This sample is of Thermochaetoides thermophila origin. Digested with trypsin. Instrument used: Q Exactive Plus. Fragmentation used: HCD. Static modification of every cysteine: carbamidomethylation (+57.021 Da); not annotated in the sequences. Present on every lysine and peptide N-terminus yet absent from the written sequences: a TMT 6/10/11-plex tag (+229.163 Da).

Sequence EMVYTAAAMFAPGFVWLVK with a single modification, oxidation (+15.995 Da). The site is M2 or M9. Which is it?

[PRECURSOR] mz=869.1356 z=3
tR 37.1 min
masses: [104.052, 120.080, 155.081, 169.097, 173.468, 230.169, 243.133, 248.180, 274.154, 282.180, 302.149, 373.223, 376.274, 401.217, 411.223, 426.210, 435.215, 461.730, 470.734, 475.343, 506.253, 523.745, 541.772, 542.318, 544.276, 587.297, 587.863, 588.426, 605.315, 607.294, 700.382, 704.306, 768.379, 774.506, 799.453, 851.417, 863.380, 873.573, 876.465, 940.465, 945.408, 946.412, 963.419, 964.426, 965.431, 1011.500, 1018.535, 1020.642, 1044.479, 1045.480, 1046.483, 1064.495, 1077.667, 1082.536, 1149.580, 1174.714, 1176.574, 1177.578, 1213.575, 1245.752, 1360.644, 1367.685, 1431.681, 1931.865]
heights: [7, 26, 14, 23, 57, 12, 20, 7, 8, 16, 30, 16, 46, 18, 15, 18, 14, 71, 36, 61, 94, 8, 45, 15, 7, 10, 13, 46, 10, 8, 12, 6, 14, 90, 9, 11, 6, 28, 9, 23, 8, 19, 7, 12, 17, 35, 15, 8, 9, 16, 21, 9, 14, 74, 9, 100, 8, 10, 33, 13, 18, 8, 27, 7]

Assigned site M2: EM[Oxidation]VYTAAAMFAPGFVWLVK. Agreement with b6 at 940.465, b7 at 1011.500 and b8 at 1082.536 is found for M2 but not for M9.

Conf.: very high
Fragment ions: 104.052 [Imm-M], 120.080 [Imm-F], 155.081 [internal PG], 169.097 [internal AP], 230.169 [tag ion], 302.149 [internal PGF], 376.274 [y1], 401.217 [internal PGFV], 475.343 [y2], 587.297 [internal PGFVW], 587.863 [y8 2+], 588.426 [y3], 605.315 [b3], 700.382 [internal PGFVWL], 768.379 [b4], 774.506 [y4], 851.417 [b5-H2O], 873.573 [y5], 876.465 [b6-CH4SO], 940.465 [b6], 1011.500 [b7], 1018.535 [b8-CH4SO], 1020.642 [y6], 1077.667 [y7], 1082.536 [b8], 1149.580 [b9-CH4SO], 1174.714 [y8], 1213.575 [b9], 1245.752 [y9], 1360.644 [b10], 1367.685 [b11-CH4SO], 1431.681 [b11]